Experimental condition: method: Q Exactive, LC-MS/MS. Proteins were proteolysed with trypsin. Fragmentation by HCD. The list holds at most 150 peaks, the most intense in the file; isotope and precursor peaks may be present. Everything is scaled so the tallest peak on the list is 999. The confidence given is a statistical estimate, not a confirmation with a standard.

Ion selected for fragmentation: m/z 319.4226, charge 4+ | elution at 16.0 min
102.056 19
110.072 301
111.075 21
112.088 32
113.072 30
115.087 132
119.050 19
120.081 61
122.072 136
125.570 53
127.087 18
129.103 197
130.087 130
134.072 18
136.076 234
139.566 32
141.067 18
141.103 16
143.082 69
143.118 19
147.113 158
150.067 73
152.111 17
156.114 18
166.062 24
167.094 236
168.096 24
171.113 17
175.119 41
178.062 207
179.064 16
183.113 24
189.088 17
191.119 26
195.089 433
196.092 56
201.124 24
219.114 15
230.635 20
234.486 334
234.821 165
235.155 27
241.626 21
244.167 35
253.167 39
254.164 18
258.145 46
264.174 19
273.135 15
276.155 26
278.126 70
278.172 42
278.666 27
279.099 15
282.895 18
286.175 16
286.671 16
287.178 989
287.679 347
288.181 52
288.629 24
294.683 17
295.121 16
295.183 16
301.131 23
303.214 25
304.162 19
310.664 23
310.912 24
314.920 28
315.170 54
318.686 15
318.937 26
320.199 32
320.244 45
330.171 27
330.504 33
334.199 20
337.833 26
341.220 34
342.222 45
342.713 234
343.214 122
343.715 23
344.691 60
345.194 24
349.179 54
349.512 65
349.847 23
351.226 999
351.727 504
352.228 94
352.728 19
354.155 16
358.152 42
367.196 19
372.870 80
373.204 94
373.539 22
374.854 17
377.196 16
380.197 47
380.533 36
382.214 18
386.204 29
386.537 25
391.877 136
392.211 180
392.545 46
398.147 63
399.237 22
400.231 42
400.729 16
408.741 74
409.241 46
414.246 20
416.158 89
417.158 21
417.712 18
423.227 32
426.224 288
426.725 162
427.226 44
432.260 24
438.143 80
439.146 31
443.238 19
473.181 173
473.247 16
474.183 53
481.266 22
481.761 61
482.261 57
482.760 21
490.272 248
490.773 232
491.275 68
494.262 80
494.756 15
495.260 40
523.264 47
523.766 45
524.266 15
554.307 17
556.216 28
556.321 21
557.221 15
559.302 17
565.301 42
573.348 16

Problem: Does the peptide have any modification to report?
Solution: No, none.

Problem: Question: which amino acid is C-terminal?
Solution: Lysine, K.

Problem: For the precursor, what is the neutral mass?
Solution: Multiplying (m/z − 1.00728) by 4 gives a neutral mass of 1273.661 Da.

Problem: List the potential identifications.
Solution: {"TGHYDLRERK": 0.99}

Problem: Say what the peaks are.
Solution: 102.056 -> immonium E | 110.072 -> immonium H | 111.075 -> immonium H isotope | 112.088 -> immonium R-NH3 | 129.103 -> y1-H2O | 130.087 -> y1-NH3 | 136.076 -> immonium Y | 139.566 -> b3-H2O++ | 141.067 -> b2-H2O | 147.113 -> y1 | 152.111 -> y2++ | 167.094 -> GH-CO internal | 168.096 -> GH-CO internal isotope | 195.089 -> GH internal | 196.092 -> GH internal isotope | 234.486 -> y5+++ | 234.821 -> y5+++ isotope | 235.155 -> y5+++ 2nd isotope | 273.135 -> HY-CO internal | 278.126 -> b3-H2O | 279.099 -> YD internal | 294.683 -> y4++ | 301.131 -> HY internal | 303.214 -> y2 | 314.920 -> p-H2O++++ | 342.222 -> y5-H2O++ | 342.713 -> y5-NH3++ | 343.214 -> y5-NH3++ isotope | 343.715 -> y5-NH3++ 2nd isotope | 351.226 -> y5++ | 351.727 -> y5++ isotope | 352.228 -> y5++ 2nd isotope | 352.728 -> y5++ 3rd isotope | 358.152 -> GHY internal | 372.870 -> y8+++ | 373.204 -> y8+++ isotope | 373.539 -> y8+++ 2nd isotope | 391.877 -> y9+++ | 392.211 -> y9+++ isotope | 392.545 -> y9+++ 2nd isotope | 399.237 -> LRE internal | 400.231 -> y6-NH3++ | 400.729 -> y6-NH3++ isotope | 408.741 -> y6++ | 409.241 -> y6++ isotope | 414.246 -> y3-H2O | 416.158 -> HYD internal | 417.158 -> HYD internal isotope | 432.260 -> y3 | 473.181 -> GHYD internal | 474.183 -> GHYD internal isotope | 481.266 -> y7-H2O++ | 481.761 -> y7-NH3++ | 482.261 -> y7-NH3++ isotope | 482.760 -> y7-NH3++ 2nd isotope | 490.272 -> y7++ | 490.773 -> y7++ isotope | 491.275 -> y7++ 2nd isotope | 556.216 -> b5-H2O | 557.221 -> b5-H2O isotope

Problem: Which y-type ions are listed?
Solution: y1, y2, y3, y4, y5, y6, y7, y8 and y9.

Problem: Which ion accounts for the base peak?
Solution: Peak m/z 351.226 -> y5++: the last 5 residues (LRERK), charge 2+.

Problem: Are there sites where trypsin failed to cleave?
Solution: Number missed: 2, directly after R7 and R9.